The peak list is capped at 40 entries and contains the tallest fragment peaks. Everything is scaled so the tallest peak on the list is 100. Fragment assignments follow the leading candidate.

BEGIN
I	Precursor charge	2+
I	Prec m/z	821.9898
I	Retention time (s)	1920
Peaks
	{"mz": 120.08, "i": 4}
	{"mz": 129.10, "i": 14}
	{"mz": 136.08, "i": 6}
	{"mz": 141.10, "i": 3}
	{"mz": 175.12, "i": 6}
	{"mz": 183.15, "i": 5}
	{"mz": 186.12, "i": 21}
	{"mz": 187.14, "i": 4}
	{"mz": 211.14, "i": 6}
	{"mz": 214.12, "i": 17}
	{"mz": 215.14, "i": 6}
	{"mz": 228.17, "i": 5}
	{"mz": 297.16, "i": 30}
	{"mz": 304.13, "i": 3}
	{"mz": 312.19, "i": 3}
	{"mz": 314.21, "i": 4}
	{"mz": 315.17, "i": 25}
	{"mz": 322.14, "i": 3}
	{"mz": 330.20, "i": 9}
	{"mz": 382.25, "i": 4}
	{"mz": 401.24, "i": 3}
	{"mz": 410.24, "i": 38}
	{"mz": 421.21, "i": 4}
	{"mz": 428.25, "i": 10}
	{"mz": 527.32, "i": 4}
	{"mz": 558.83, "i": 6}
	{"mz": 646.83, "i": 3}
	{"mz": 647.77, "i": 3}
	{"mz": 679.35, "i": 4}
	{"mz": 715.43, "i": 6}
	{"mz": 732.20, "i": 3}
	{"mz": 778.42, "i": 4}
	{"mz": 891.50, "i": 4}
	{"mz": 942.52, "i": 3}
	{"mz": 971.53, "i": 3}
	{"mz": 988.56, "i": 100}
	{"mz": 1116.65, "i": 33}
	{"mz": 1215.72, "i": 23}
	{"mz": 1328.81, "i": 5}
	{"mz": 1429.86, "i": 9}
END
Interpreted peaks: [(175.12, "y1+"), (679.35, "y6+"), (778.42, "y7+"), (891.50, "y8+"), (988.56, "y9+"), (1116.65, "y10+"), (558.83, "y10++"), (1215.72, "y11+"), (1328.81, "y12+"), (1429.86, "y13+"), (715.43, "y13++"), (214.12, "b2+"), (315.17, "b3+"), (428.25, "b4+"), (527.32, "b5+"), (971.53, "y9-NH3+"), (297.16, "b3-H2O+"), (410.24, "b4-H2O+"), (186.12, "a2+"), (183.15, "int. PI-CO"), (187.14, "int. TI-CO"), (211.14, "int. PI"), (215.14, "int. TI"), (228.17, "int. VK"), (314.21, "int. VTI"), (136.08, "imm Y")]
Call: (cam)-GVTIVKPIVYGNVAR
Conf.: 70%
Precursor neutral mass: 1641.965 Da

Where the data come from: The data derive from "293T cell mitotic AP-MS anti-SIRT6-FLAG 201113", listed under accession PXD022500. Sample: Homo sapiens. The sample: strain: HEK293T; material: cells; treatment: paclitaxel (mitotic arrest); time: mitosis; medium: DMEM with 10% fetal bovine serum; extract: anti-FLAG immunoprecipitation, in-gel digest. Enzymatic digestion was performed using trypsin. Instrument = Q Exactive HF; fragmentation = HCD.